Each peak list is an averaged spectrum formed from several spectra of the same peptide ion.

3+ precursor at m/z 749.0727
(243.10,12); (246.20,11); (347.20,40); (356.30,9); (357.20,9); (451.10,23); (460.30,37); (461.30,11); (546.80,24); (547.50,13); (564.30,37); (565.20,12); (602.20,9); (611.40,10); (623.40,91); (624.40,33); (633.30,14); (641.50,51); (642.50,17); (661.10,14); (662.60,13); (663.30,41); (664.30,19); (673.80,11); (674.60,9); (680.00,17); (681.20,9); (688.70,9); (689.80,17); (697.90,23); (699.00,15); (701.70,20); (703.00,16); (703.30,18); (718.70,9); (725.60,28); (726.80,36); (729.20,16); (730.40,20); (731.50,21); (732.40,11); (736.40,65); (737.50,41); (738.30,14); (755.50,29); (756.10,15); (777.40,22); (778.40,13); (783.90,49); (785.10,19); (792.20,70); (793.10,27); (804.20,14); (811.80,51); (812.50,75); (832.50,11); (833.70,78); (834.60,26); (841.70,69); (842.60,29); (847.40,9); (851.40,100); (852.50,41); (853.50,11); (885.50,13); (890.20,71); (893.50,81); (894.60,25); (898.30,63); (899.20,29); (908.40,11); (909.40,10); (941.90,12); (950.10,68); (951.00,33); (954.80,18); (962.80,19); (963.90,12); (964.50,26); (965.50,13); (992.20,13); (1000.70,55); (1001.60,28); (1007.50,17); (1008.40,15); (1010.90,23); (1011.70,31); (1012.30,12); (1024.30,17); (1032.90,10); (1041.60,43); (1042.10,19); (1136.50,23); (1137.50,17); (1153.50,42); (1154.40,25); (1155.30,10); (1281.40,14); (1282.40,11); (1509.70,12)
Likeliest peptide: Q[Gln->pyro-Glu]PLELVDM[Oxidation]VEKLDLYITVK
Confidence in the match: confident, 99%
Could also be: nothing close
Elemental formula: C103H169N21O32S
Matched intensity: 50%
Cleavages seen: 15 of 18
Protein: Small ribosomal subunit protein uS9 (rpsI, P0A7X3)
Species: Escherichia coli
Annotation: y2 at 246.20 | y3 at 347.20 | b4 at 451.10 | y4 at 460.30 | y4 isotope at 461.30 | y9++ at 546.80 | b5 at 564.30 | b5 isotope at 565.20 | y10++ at 611.40 | y5 at 623.40 | y5 isotope at 624.40 | b11++ at 641.50 | y11++ at 661.10 | b6 at 663.30 | b6 isotope at 664.30 | y17+++ at 680.00 | b12++ at 697.90 | y6 at 736.40 | b13++ at 755.50 | y13++ at 792.20 | b14++ at 811.80 | y14++ at 841.70 | y7 at 851.40 | y7 isotope at 852.50 | b15++ at 893.50 | y15++ at 898.30 | b8-NH3 at 908.40 | b16++ at 950.10 | y16++ at 962.80 | y8 at 964.50 | y8 isotope at 965.50 | b17++ at 1000.70 | b10 at 1153.50 | b10 isotope at 1154.40 | b13 at 1509.70

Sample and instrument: Species of origin: Escherichia coli. Method used for fragmentation: CID. Expect fragment mass errors of up to 0.5 m/z.